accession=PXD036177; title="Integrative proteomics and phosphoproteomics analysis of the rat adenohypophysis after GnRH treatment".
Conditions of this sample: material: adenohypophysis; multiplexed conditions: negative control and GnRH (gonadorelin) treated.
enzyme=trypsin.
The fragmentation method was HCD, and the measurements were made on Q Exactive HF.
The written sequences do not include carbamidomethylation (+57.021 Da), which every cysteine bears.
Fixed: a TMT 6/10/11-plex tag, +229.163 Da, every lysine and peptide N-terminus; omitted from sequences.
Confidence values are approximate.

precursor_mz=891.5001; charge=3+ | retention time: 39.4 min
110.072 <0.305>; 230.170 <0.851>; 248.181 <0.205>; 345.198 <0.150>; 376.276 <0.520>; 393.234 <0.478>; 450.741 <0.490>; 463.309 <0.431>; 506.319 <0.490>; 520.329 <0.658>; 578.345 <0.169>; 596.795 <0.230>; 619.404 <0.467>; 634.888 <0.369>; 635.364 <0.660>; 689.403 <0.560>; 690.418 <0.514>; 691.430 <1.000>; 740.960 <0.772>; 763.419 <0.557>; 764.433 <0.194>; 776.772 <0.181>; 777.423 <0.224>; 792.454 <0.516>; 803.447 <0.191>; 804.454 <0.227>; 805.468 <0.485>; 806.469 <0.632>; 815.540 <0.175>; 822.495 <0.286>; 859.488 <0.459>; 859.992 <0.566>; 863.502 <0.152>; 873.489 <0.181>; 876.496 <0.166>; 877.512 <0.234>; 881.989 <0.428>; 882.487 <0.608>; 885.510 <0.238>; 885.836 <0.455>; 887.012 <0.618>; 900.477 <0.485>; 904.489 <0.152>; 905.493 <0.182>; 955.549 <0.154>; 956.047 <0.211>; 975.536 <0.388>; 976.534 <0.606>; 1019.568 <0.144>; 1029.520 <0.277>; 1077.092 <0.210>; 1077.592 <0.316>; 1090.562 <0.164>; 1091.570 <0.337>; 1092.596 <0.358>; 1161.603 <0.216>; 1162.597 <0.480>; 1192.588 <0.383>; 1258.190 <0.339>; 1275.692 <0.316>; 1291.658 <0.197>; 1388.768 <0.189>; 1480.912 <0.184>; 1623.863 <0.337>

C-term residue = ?
Lysine (K)

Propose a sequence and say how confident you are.
  DIKPENLLVYEHQDGSK [99%]

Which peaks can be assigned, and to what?
110.072 → H immonium
230.170 → whole tag
345.198 → b(1)
376.276 → y(1)
450.741 → y(6)++
463.309 → y(2)
520.329 → y(3)
578.345 → b(6)++
596.795 → y(8)++
634.888 → b(7)++
635.364 → y(4)
691.430 → b(8)++
740.960 → b(9)++
763.419 → y(5)
776.772 → y(16)+++
815.540 → b(3)
822.495 → b(10)++
885.510 → precursor-H2O+++
885.836 → precursor-NH3+++
887.012 → b(11)++
900.477 → y(6)
955.549 → b(12)++
956.047 → b(12)++ M+1
1019.568 → b(13)++
1029.520 → y(7)
1077.092 → b(14)++
1077.592 → b(14)++ M+1
1192.588 → y(8)
1291.658 → y(9)
1480.912 → b(9)